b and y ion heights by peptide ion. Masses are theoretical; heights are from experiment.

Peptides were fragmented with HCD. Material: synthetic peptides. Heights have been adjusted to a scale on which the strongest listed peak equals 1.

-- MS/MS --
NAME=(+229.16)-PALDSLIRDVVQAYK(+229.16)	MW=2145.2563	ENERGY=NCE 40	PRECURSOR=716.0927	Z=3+
376.276 (0.89) [y(1)],
398.260 (0.36) [b(2)],
511.344 (0.19) [b(3)],
539.339 (0.67) [y(2)],
605.853 (0.50) [b(9)++],
610.376 (0.64) [y(3)],
626.371 (0.94) [b(4)],
655.388 (0.08) [b(10)++],
704.922 (0.08) [b(11)++],
713.403 (0.56) [b(5)],
717.438 (0.08) [y(10)++],
738.435 (0.53) [y(4)],
760.954 (1.00) [y(11)++],
768.951 (0.31) [b(12)++],
804.470 (0.25) [b(13)++],
818.467 (0.17) [y(12)++],
826.487 (0.72) [b(6)],
837.503 (0.33) [y(5)],
875.009 (0.11) [y(13)++],
886.001 (0.08) [b(14)++],
910.528 (0.11) [y(14)++],
936.572 (0.31) [y(6)],
939.571 (0.19) [b(7)],
1051.599 (0.25) [y(7)]

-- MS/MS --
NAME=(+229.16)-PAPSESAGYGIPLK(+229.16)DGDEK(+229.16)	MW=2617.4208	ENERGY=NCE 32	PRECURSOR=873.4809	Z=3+
376.276 (0.34) [y(1)],
398.260 (0.47) [b(2)],
505.318 (0.53) [y(2)],
575.329 (0.06) [y(6)++],
677.367 (0.31) [y(4)],
680.398 (1.00) [y(8)++],
711.387 (0.16) [b(5)],
736.940 (0.12) [y(9)++],
765.451 (0.19) [y(10)++],
792.394 (0.16) [y(5)],
869.457 (0.12) [b(7)],
875.493 (0.09) [y(12)++],
914.024 (0.09) [b(14)++],
926.478 (0.16) [b(8)],
954.528 (0.12) [y(14)++],
971.538 (0.47) [b(15)++],
1057.562 (0.31) [b(17)++],
1111.091 (0.31) [y(17)++],
1146.563 (0.25) [b(10)],
1259.647 (0.16) [b(11)],
1359.788 (0.25) [y(8)]

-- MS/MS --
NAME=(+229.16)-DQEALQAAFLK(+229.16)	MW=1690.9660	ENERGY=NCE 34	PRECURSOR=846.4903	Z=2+
345.197 (0.56) [b(1)],
376.276 (1.00) [y(1)],
473.256 (0.29) [b(2)],
489.360 (0.59) [y(2)],
602.298 (0.71) [b(3)],
610.366 (0.06) [y(9)++],
636.428 (0.55) [y(3)],
673.335 (0.78) [b(4)],
707.465 (0.63) [y(4)],
778.502 (0.67) [y(5)],
786.419 (0.74) [b(5)],
906.561 (0.53) [y(6)],
914.478 (0.81) [b(6)],
985.515 (0.56) [b(7)],
1019.645 (0.29) [y(7)],
1056.552 (0.54) [b(8)],
1090.682 (0.37) [y(8)],
1203.621 (0.42) [b(9)],
1219.725 (0.13) [y(9)],
1316.705 (0.29) [b(10)],
1347.783 (0.20) [y(10)]

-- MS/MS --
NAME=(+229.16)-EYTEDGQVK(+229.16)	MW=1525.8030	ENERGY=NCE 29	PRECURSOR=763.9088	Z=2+
359.213 (0.30) [b(1)],
376.276 (0.37) [y(1)],
475.344 (0.13) [y(2)],
522.276 (0.14) [b(2)],
603.403 (0.03) [y(3)],
623.324 (0.04) [b(3)],
660.424 (0.85) [y(4)],
752.366 (0.17) [b(4)],
775.451 (0.18) [y(5)],
867.393 (1.00) [b(5)],
904.494 (0.04) [y(6)],
1005.541 (0.27) [y(7)],
1052.473 (0.17) [b(7)],
1151.542 (0.19) [b(8)],
1168.605 (0.26) [y(8)]

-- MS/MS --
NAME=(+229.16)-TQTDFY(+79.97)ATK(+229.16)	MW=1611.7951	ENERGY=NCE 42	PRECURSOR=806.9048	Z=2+
331.218 (0.56) [b(1)],
376.276 (0.69) [y(1)],
459.276 (0.43) [b(2)],
477.323 (0.40) [y(2)],
548.361 (0.45) [y(3)],
560.324 (0.16) [b(3)],
675.351 (1.00) [b(4)],
791.390 (0.09) [y(4)],
822.419 (0.26) [b(5)],
938.459 (0.22) [y(5)],
1053.486 (0.07) [y(6)],
1065.449 (0.11) [b(6)],
1136.486 (0.04) [b(7)],
1154.533 (0.07) [y(7)]